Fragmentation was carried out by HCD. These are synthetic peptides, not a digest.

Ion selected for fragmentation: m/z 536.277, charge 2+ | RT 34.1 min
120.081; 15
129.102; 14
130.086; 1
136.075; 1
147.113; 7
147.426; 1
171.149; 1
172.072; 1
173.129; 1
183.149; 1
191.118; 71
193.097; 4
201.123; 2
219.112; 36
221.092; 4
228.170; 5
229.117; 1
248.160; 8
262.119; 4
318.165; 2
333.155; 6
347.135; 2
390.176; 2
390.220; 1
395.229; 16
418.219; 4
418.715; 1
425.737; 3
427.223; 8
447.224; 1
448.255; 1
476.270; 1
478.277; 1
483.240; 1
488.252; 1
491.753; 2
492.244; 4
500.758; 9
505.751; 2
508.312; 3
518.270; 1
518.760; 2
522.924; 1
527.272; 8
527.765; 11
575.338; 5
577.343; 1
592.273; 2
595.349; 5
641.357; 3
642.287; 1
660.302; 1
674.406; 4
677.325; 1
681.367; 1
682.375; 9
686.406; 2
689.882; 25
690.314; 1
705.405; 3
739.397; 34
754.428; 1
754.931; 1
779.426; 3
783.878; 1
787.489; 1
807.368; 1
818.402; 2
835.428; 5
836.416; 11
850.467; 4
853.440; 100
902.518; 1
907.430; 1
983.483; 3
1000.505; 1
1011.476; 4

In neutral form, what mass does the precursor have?
1070.539 Da, which is the difference m/z − 1.00728 multiplied by 2.

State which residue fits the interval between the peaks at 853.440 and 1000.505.
Gap: 147.065 | Match: phenylalanine (F) | Residue mass: 147.068

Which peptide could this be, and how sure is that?
1. AFNGSSIFTK 99%

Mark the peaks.
y1 (147.11) | y2 (248.16) | y3 (395.23) | y4 (508.31) | y5 (595.35) | y6 (682.38) | y7 (739.40) | y8 (853.44) | y8 2+ (427.22) | y9 (1000.51) | y9 2+ (500.76) | b2 (219.11) | b3 (333.16) | b4 (390.18) | b7 (677.33) | y1-H2O (129.10) | y1-NH3 (130.09) | y8-H2O (835.43) | y8-NH3 (836.42) | y8-H2O 2+ (418.22) | y8-NH3 2+ (418.72) | y9-NH3 (983.48) | y9-H2O 2+ (491.75) | y9-NH3 2+ (492.24) | b7-NH3 (660.30) | b8-NH3 (807.37) | b9-H2O (907.43) | a2 (191.12) | precursor-H2O 2+ (527.27) | precursor-NH3 2+ (527.77) | NG internal (172.07) | SI-CO internal (173.13) | SI internal (201.12) | FN internal (262.12) | F immonium (120.08)

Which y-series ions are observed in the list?
y1, y2, y3, y4, y5, y6, y7, y8 and y9.

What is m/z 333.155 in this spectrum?
Ion b3 is the peak at m/z 333.155: the first 3 residues (AFN), charge 1+.